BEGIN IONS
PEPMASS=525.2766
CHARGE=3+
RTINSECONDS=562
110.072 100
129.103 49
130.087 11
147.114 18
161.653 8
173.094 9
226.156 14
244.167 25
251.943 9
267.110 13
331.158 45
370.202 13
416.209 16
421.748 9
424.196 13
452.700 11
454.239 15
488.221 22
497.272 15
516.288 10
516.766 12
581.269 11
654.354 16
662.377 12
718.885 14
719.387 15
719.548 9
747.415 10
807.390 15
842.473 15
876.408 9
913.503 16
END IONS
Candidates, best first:
#1 HESGIHADGALKNPK, confident
PTMs: none
Molecular formula: C67H108N22O22
Calculated monoisotopic mass: 1572.8009 Da
Precursor mass error: +4.5 ppm
Bond coverage: 9 of 14
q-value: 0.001
Neutral mass: 1572.808 Da
Peptide ends: one end was not made by the enzyme
Peak annotations: immonium H = 110.072, y1-H2O = 129.103, y1-NH3 = 130.087, y1 = 147.114, y2-H2O = 226.156, y2 = 244.167, b2 = 267.110, b6++ = 331.158, y8++ = 421.748, b8++ = 424.196, b9++ = 452.700, b10++ = 488.221, y13++ = 654.354, y14++ = 718.885, y14++ iso1 = 719.387, y8 = 842.473, y9 = 913.503

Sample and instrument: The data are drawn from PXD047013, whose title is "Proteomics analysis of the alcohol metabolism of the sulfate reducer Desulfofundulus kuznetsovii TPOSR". The sample comes from Desulfofundulus sp. TPOSR. Recorded for this sample: strain: TPOSR (DSM 110707); genome: GCF_011393055.1; material: cells; treatment: lactate (20 mM) as electron donor; time: mid-exponential phase. The protease here was trypsin. MS/MS on Orbitrap Exploris 480, fragmentation by HCD.